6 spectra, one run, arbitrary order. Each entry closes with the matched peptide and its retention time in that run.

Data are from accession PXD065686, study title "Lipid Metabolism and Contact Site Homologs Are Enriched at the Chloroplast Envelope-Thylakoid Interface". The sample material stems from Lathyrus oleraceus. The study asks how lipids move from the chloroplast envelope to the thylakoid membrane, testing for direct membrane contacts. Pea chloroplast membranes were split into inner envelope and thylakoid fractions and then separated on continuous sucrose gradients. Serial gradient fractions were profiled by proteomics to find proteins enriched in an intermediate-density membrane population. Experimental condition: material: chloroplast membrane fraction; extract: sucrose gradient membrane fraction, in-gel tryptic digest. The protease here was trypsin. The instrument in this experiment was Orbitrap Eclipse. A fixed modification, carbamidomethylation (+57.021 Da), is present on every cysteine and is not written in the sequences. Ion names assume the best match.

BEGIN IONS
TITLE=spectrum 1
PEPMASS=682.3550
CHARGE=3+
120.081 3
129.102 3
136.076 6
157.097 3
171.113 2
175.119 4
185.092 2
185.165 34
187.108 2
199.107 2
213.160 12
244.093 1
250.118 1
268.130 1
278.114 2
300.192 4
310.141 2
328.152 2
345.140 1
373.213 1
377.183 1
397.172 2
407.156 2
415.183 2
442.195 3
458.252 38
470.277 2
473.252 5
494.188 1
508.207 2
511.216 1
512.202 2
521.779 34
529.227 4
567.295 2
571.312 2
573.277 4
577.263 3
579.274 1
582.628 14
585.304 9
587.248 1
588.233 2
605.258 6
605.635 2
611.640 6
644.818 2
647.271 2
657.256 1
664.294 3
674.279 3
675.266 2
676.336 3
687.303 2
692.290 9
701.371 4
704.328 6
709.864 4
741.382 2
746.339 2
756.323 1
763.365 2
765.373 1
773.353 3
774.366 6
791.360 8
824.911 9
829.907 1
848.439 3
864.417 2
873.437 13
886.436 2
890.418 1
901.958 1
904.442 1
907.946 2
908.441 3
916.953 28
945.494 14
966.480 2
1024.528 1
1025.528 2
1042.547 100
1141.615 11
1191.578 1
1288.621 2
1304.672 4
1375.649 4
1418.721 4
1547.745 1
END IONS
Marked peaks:
ion	m/z
y1	175.119
y3	458.252
y4	573.277
y5	701.371
y6	848.439
y7	945.494
y7++	473.252
y8	1042.547
y8++	521.779
y9	1141.615
y9++	571.312
y10	1304.672
y11	1418.721
y11++	709.864
y13++	824.911
y14++	873.437
y14+++	582.628
y15++	916.953
y15+++	611.640
y16++	966.480
b2	213.160
b3	300.192
b7	741.382
b8	904.442
y8-H2O	1024.528
y8-NH3	1025.528
y15-H2O++	907.946
y15-NH3++	908.441
b8-H2O	886.436
a2	185.165
internal-SP-CO	157.097
internal-PT-CO	171.113
internal-SP	185.092
internal-VS	187.108
internal-PT	199.107
internal-EN	244.093
internal-NY-CO	250.118
internal-NY	278.114
internal-PTE-H2O	310.141
internal-PTE	328.152
internal-TEN	345.140
internal-NYV	377.183
internal-ENY	407.156
internal-SPTE	415.183
internal-PTEN	442.195
internal-PPFK	470.277
internal-TENY	508.207
internal-PPFKD	585.304
internal-PTENY	605.258
internal-PTENYV	704.328
imm(F)	120.081
imm(Y)	136.076
Peptide candidates:
1) LVSPTENYVPPFKDPWR (near certain)
Elution time: 81.2 minutes

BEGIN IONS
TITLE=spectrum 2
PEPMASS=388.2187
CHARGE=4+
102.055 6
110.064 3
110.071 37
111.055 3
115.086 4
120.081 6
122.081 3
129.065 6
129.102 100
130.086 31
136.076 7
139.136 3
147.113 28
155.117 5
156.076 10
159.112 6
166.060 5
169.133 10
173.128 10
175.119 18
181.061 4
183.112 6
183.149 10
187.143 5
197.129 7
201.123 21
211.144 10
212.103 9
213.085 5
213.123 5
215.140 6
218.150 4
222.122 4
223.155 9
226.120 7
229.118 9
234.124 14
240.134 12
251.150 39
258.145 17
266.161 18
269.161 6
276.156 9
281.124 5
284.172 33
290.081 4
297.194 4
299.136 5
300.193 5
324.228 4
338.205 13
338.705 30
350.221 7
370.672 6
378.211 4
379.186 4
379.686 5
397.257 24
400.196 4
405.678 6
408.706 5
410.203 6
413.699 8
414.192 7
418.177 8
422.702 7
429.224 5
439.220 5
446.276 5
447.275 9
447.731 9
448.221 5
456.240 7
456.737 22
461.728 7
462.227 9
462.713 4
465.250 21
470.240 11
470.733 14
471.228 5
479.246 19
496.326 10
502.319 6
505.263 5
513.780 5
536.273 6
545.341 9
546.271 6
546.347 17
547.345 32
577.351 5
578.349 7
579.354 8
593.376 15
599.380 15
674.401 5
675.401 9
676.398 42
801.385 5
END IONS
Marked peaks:
ion	m/z
y1	147.113
y2	284.172
y3	397.257
y4	496.326
y5	593.376
y5++	297.194
b2	258.145
b3	418.177
b4	546.271
b6++	379.186
b7++	422.702
b8++	479.246
y1-H2O	129.102
y1-NH3	130.086
y2-H2O	266.161
b2-H2O	240.134
b6-NH3++	370.672
b7-H2O++	413.699
b7-NH3++	414.192
b8-H2O++	470.240
b8-NH3++	470.733
internal-PNS-H2O	281.124
internal-PNS	299.136
internal-VLH	350.221
imm(E)	102.055
imm(H)	110.071
Peptide candidates:
1) KECKPNSLPVLHK (near certain)
Elution time: 17.5 minutes

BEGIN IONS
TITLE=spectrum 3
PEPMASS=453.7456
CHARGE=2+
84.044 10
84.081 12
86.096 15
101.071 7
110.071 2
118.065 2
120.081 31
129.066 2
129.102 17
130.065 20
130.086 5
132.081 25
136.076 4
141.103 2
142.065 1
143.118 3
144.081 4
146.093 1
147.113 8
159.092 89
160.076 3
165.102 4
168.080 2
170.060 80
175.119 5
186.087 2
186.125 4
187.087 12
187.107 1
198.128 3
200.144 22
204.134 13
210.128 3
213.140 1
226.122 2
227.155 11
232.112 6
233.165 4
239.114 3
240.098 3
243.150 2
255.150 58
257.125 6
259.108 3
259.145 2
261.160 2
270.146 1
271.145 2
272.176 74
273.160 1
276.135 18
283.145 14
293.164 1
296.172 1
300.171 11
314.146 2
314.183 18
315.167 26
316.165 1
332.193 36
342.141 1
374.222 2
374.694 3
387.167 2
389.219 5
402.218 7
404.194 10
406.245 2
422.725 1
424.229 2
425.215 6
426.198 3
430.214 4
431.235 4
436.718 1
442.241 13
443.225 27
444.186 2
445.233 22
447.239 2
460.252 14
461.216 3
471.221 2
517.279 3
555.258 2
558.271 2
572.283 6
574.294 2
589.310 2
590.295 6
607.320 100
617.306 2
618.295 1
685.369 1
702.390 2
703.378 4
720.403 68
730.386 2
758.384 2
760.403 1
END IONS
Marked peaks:
ion	m/z
y1	147.113
y2	204.134
y3	332.193
y4	460.252
y5	607.320
y6	720.403
b2	300.171
b3	447.239
y1-H2O	129.102
y1-NH3	130.086
y2-H2O	186.125
y2-NH3	187.107
y3-H2O	314.183
y3-NH3	315.167
y4-H2O	442.241
y4-NH3	443.225
y5-NH3	590.295
y6-NH3	703.378
b4-NH3	558.271
a2	272.176
precursor-NH3++	445.233
internal-QG	186.087
internal-LF-CO	233.165
internal-QQ	257.125
internal-LF	261.160
internal-FQ	276.135
internal-QQG	314.146
internal-LFQ	389.219
internal-FQQ	404.194
internal-FQQG	461.216
internal-LFQQ	517.279
imm(Q-NH3)	84.044
imm(K-NH3)	84.081
imm(L/I)	86.096
imm(Q)	101.071
imm(F)	120.081
imm(W)	159.092
Peptide candidates:
1) WLFQQGK (near certain)
Elution time: 52.1 minutes

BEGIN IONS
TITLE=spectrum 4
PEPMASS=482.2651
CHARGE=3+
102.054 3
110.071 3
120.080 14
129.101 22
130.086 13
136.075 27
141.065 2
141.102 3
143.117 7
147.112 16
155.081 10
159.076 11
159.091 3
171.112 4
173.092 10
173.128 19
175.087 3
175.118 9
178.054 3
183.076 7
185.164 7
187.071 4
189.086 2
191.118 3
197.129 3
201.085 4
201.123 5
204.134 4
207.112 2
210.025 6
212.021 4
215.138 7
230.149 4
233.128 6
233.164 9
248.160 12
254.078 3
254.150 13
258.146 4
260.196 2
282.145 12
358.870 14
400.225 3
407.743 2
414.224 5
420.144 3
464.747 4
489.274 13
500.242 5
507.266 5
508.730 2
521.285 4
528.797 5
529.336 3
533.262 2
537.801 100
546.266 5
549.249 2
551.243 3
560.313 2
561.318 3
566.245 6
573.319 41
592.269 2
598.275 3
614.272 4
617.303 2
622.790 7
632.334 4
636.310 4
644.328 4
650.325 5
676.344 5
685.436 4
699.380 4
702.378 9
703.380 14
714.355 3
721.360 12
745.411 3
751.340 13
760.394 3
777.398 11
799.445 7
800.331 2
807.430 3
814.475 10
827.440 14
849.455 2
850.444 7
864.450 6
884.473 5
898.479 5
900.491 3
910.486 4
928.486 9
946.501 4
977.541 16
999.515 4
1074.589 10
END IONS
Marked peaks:
ion	m/z
y1	147.112
y2	248.160
y5	529.336
y6	685.436
y7	814.475
y7++	407.743
y8	977.541
y8++	489.274
y9	1074.589
y9++	537.801
y10++	573.319
b2	201.085
y1-H2O	129.101
y1-NH3	130.086
y2-H2O	230.149
y9-H2O++	528.797
b2-H2O	183.076
b3-H2O	282.145
a1	102.054
a2	173.092
internal-AV-CO	143.117
internal-AV	171.112
internal-LT-H2O	197.129
internal-LT	215.138
internal-PYER	546.266
internal-PYERPA	714.355
imm(Y)	136.075
Peptide candidates:
1) EAVAPYERPALTK (near certain)
Elution time: 34.1 minutes

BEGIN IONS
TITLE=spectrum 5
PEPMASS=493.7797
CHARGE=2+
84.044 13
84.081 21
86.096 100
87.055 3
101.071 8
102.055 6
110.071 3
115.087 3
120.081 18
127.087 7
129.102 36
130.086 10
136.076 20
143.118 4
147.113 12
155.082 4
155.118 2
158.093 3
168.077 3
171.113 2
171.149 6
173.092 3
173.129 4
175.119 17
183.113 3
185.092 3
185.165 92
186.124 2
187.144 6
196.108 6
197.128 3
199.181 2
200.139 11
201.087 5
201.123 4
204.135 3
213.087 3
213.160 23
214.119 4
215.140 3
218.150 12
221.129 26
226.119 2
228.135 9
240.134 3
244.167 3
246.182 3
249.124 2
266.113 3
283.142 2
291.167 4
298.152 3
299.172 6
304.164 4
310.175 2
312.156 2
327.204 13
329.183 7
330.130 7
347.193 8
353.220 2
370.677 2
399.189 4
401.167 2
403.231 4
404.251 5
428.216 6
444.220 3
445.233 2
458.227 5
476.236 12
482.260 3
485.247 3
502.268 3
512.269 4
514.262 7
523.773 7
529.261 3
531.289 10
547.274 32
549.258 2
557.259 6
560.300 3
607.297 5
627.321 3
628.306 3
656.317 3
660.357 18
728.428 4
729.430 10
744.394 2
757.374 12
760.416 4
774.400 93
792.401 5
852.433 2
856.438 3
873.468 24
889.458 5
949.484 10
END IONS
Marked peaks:
ion	m/z
y1	147.113
y2	218.150
y3	347.193
y4	476.236
y5	547.274
y6	660.357
y7	774.400
y8	873.468
b2	213.160
b3	327.204
y1-H2O	129.102
y1-NH3	130.086
y2-H2O	200.139
y2-NH3	201.123
y3-H2O	329.183
y4-H2O	458.227
y5-H2O	529.261
y7-NH3	757.374
y8-NH3	856.438
b3-NH3	310.175
a2	185.165
internal-AE-CO	173.092
internal-VN-CO	186.124
internal-AE	201.087
internal-VN	214.119
internal-NL	228.135
internal-NLA	299.172
internal-AEE	330.130
internal-AEEA	401.167
internal-NLAE	428.216
imm(E-H2O)	84.044
imm(K-NH3)	84.081
imm(L/I)	86.096
imm(N)	87.055
imm(E)	102.055
Peptide candidates:
1) IVNLAEEAK (near certain)
Elution time: 33.1 minutes

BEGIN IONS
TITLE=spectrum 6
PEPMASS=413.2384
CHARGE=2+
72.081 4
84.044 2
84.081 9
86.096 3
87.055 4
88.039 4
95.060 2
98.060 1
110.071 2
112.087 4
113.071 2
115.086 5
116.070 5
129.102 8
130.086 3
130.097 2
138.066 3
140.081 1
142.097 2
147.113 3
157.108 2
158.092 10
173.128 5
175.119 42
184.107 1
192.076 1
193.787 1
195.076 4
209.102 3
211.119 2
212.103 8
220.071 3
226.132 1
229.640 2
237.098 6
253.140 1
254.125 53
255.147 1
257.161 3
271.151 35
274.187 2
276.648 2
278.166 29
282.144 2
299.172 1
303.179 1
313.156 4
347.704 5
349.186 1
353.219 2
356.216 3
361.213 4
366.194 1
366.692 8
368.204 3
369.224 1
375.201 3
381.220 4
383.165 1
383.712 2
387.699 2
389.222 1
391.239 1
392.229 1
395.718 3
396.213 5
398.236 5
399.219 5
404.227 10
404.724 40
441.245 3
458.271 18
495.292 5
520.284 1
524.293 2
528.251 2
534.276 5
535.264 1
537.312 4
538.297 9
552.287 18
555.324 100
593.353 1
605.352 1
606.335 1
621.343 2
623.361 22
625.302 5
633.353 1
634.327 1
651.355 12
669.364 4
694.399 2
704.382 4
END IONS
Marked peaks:
ion	m/z
y1	175.119
y2	274.187
y4	458.271
y4++	229.640
y5	555.324
y5++	278.166
y6++	356.216
b2	271.151
b3	368.204
b5	552.287
b5++	276.648
b6	651.355
y1-H2O	157.108
y1-NH3	158.092
y2-NH3	257.161
y4-NH3	441.245
y5-H2O	537.312
y5-NH3	538.297
y6-NH3	694.399
y6-NH3++	347.704
b2-H2O	253.140
b2-NH3	254.125
b5-H2O	534.276
b5-NH3	535.264
b6-NH3	634.327
a1	87.055
a5	524.293
a6	623.361
precursor-NH3++	404.724
internal-PPS	282.144
imm(V)	72.081
imm(R-NH3)	112.087
Peptide candidates:
1) NRPPSVR (near certain)
Elution time: 11.5 minutes